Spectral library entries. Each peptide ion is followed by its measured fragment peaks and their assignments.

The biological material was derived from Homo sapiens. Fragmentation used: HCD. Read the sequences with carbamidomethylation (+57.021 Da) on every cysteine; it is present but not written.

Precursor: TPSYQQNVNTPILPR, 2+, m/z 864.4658
129.103 12
136.077 15 imm Y
147.114 4
167.083 7 int. PS-H2O
171.115 13 a2
175.121 15 y1
181.099 5 b2-H2O
185.094 5 int. PS
199.110 24 b2
210.082 15
211.146 5 int. PI
223.110 6
250.120 6
257.128 5 int. QQ
268.131 20 b3-H2O
272.147 5
272.174 73 y2
283.146 6
286.143 15 b3
292.131 6 int. YQ
311.141 12
385.259 27 y3
421.213 6
431.199 14 b4-H2O
466.233 4
476.217 14 int. PSYQ
559.252 6 b5-H2O
577.269 11 b5
594.288 5
595.397 100 y5
622.846 5
631.355 5 y11-H2O^2+
632.869 6
633.876 6
662.838 11
687.322 6 b6-H2O
696.451 29 y6
713.421 6
714.432 6
793.466 5 y7-NH3
805.430 5 y14-NH3^2+
810.491 75 y7
817.395 5
855.344 4
855.836 6
856.340 11
856.856 5
909.548 26
910.564 14
918.443 5 b8
1011.413 4
1023.606 55 y9
1134.632 16 y10-NH3
1135.650 5
1151.659 43 y10
1153.681 5
1262.704 14 y11-NH3
1275.509 4
1279.725 29 y11
1339.728 4
1340.543 5
1442.815 10
1443.797 6
1529.813 13 y13
Est. probability: 99%